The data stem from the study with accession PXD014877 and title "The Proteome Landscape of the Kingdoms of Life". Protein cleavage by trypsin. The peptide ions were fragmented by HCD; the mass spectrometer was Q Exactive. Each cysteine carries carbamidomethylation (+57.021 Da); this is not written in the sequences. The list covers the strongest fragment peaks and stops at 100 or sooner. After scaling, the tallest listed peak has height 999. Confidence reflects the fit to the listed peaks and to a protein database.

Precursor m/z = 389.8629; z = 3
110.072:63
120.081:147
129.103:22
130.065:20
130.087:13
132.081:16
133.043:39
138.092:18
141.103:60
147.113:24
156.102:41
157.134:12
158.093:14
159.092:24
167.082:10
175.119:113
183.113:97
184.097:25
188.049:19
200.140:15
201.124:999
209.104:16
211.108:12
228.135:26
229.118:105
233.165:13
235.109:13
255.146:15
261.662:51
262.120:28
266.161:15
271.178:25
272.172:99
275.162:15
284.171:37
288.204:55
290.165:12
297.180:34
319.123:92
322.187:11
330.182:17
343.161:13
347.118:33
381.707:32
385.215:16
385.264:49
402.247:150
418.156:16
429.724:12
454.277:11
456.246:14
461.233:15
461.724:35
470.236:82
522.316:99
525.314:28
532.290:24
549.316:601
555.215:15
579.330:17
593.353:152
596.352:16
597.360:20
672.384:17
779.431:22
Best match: DLCWAHLPR, probability 0.99
Modifications: only the fixed ones; Calculated mass: 1166.5655 Da; Cleavages seen: 6 of 8; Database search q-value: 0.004; Protein: RRP12-like protein (RRP12, Q5ZKD5); Location: 410-418; Measured neutral mass: 1166.567 Da
Peak identities:
ion	m/z
a2	201.124
y5	593.353
y1	175.119
b2	229.118
y2	272.172
y4	522.316
internal CW-CO	319.123
y7++	470.236
H immonium	110.072
y4++	261.662
C(cam) immonium	133.043
y7-NH3++	461.724
y5++	297.180
internal CW	347.118
y6-NH3++	381.707
W immonium	159.092
y6	779.431
internal CWA	418.156
internal AH	209.104
y2-NH3	255.146
internal CWAH	555.215
y1-NH3	158.093
b2-H2O	211.108
internal AHL	322.187